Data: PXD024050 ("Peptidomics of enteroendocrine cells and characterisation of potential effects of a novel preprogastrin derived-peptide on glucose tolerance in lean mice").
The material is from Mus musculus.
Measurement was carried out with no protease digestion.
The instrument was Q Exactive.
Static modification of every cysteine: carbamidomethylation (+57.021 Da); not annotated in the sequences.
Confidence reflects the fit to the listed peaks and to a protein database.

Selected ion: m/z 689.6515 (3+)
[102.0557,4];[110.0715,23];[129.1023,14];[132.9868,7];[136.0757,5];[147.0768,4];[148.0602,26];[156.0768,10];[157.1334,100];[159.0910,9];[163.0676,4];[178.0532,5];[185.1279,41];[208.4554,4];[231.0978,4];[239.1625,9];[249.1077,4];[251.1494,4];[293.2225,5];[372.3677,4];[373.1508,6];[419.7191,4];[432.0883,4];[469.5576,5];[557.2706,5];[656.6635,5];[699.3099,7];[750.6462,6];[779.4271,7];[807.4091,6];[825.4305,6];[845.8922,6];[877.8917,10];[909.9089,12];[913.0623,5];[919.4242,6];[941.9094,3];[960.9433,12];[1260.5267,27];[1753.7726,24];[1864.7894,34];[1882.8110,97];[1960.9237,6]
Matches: {"ALEGWLHPEDRGQAEETE": "probable"}
Modified residues: none; Elemental formula: C88H131N25O33; Calculated monoisotopic mass: 2065.9341 Da; Precursor error: -0.7 ppm; Explained intensity: 71%; Species: Mus musculus
Assignments: {"148.0602": "y1", "249.1077": "y2", "1260.5267": "y11", "1753.7726": "y15", "1882.8110": "y16", "941.9094": "y16(2+)", "185.1279": "b2", "557.2706": "b5", "807.4091": "b7", "231.0978": "y2-H2O", "1864.7894": "y16-H2O", "157.1334": "a2", "251.1494": "int. LH", "373.1508": "int. EGW", "102.0557": "E immonium", "110.0715": "H immonium", "159.0910": "W immonium"}